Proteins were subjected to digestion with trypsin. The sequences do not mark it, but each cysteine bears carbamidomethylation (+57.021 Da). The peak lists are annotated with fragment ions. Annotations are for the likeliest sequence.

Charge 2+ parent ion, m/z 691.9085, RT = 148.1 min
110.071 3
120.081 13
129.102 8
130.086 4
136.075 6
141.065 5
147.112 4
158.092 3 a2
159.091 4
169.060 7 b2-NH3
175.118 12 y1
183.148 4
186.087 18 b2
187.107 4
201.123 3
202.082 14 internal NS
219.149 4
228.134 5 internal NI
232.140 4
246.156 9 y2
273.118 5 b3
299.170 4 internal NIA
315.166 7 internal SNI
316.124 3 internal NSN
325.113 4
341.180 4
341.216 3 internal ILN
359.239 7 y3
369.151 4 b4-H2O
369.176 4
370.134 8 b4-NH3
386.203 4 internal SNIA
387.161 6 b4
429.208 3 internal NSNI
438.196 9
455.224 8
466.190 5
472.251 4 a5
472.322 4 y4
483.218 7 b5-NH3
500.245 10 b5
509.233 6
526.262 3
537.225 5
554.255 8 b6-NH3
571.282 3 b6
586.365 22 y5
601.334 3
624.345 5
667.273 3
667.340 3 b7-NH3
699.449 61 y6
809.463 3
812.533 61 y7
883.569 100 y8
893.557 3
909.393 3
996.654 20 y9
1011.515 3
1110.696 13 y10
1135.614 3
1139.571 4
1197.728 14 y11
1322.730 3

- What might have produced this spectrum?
  1. ANSNIAILNLLAR	high

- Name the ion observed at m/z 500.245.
  For m/z 500.245, the assignment is b5: the first 5 residues (ANSNI), charge 1+.

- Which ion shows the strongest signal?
  Assignment for m/z 883.569: y8, i.e. the last 8 residues (AILNLLAR), charge 1+.

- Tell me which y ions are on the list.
  y1, y2, y3, y4, y5, y6, y7, y8, y9, y10 and y11.